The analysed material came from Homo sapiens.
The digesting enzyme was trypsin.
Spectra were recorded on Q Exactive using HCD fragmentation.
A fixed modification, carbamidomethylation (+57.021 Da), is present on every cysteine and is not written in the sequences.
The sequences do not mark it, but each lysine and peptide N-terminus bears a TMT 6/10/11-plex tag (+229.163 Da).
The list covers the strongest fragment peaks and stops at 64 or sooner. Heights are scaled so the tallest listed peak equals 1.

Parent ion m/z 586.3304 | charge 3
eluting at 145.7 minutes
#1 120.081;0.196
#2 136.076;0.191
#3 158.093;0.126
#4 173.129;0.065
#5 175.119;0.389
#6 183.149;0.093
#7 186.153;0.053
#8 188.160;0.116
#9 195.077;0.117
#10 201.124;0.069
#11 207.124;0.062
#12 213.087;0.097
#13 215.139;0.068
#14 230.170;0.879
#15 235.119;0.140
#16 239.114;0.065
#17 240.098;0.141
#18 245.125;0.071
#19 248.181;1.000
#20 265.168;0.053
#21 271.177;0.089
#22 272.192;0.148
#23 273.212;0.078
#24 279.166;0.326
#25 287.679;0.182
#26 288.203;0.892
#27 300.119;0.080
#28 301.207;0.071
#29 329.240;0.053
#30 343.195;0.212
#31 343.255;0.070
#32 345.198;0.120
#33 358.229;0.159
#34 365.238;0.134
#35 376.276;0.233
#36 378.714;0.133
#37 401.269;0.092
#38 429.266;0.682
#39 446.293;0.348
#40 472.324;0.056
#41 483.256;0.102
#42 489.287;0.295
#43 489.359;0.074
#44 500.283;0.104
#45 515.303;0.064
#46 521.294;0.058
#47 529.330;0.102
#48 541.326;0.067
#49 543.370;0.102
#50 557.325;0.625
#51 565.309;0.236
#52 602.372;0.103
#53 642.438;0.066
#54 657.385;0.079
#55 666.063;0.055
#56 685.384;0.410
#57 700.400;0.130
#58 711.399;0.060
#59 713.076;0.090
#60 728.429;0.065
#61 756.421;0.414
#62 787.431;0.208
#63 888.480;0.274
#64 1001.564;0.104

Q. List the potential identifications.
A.
- AGAQQALTSLSPDLR, probability 99%

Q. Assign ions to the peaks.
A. 158.093 (y1-NH3), 173.129 (internal SL-CO), 175.119 (y1), 201.124 (internal SL), 213.087 (internal PD), 215.139 (internal LT), 230.170 (intact tag), 271.177 (y2-NH3), 273.212 (a1), 288.203 (y2), 300.119 (internal SPD), 301.207 (b1), 358.229 (b2), 401.269 (a3), 429.266 (b3), 483.256 (y4-NH3), 500.283 (y4), 529.330 (a4), 557.325 (b4), 657.385 (a5), 685.384 (b5), 700.400 (y6), 728.429 (a6), 756.421 (b6), 787.431 (y7), 888.480 (y8), 1001.564 (y9)

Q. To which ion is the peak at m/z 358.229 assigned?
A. m/z 358.229 is due to b2, that is, the first 2 residues (AG), charge 1+.